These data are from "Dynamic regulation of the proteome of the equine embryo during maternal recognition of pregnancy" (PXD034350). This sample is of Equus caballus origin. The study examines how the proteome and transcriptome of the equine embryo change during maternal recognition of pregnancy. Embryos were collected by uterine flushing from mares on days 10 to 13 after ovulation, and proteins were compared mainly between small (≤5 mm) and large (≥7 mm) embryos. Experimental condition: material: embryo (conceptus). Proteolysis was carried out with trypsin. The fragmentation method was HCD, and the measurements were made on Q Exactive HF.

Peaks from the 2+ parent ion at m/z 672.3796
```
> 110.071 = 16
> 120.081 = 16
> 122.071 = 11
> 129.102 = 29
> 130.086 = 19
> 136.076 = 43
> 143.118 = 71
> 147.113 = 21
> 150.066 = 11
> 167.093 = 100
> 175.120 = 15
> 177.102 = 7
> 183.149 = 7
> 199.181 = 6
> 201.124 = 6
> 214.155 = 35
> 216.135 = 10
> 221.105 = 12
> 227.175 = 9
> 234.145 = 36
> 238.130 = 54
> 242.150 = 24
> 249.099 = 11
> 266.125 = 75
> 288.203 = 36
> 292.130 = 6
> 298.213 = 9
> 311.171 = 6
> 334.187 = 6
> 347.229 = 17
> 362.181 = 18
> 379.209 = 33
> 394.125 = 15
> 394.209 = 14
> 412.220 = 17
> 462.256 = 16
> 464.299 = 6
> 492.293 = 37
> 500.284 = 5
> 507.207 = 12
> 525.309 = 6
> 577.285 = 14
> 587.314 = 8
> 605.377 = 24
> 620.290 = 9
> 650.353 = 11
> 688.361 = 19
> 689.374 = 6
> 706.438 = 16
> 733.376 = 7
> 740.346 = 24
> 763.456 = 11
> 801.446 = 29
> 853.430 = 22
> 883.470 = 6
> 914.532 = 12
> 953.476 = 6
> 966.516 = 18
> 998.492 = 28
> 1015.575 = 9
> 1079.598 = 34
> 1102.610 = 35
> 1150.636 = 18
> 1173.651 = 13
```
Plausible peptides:
1. (cam)-IASTILTSPDLR - 0.80
Peak labels: a1 at 143.118; y1 at 175.120; a2 at 214.155; b2 at 242.150; y2 at 288.203; b3-H2O at 311.171; b4-H2O at 412.220; y4 at 500.284; b5-H2O at 525.309; y5 at 587.314; y6 at 688.361; y7 at 801.446; y8 at 914.532; y9 at 1015.575; y10 at 1102.610; y11 at 1173.651